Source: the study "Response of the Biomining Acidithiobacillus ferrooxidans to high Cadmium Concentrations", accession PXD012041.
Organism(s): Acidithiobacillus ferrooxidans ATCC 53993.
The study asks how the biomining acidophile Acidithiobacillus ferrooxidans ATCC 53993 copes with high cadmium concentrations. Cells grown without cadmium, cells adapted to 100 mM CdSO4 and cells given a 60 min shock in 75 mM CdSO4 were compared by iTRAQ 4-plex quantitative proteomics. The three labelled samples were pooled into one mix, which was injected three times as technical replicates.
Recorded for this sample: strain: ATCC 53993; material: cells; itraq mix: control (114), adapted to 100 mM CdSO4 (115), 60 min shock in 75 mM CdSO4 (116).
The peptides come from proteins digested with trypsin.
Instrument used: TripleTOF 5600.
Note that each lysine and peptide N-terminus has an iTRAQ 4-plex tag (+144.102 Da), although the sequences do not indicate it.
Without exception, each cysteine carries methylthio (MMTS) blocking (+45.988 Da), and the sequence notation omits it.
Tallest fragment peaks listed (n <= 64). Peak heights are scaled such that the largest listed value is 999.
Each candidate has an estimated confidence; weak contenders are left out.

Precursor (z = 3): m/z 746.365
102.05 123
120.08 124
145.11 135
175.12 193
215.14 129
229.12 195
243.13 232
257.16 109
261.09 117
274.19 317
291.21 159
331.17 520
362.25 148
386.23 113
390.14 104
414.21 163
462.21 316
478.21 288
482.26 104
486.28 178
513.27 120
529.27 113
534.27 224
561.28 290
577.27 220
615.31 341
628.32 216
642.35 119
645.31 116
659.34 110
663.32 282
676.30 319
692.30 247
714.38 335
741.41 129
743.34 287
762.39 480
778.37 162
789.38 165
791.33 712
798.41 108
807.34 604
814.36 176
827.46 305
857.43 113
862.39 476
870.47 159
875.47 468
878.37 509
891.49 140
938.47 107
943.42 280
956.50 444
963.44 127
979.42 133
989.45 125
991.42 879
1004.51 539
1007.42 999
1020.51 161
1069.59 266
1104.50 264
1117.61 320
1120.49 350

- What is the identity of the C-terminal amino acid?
  It is arginine (R).

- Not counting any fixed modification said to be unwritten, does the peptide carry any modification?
  Yes. To be listed: oxidation on M3.

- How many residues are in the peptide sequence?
  It has 18 residues.

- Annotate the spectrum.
  175.12 is y1 +R | 274.19 is y2 +V | 534.27 is y4 +ME | 663.32 is y5 +E | 762.39 is y6 +V | 875.47 is y7 +L | 1004.51 is y8 +E | 1117.61 is y9 +L | 331.17 is b2 +AD | 478.21 is b3 +M(ox) | 577.27 is b4 +V | 692.30 is b5 +D | 807.34 is b6 +D | 878.37 is b7 +A | 1007.42 is b8 +E | 1120.49 is b9 +L | 257.16 is y2-NH3 | 645.31 is y5-H2O | 743.34 is b6-CH4SO | 979.42 is a8 | 215.14 is int. EL-CO | 229.12 is int. VE | 243.13 is int. EL | 261.09 is int. EM | 102.05 is immonium E | 145.11 is intact tag

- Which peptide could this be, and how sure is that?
  ADM(ox)VDDAELLELVEMEVR - very strong, 99%

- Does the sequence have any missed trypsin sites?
  Zero.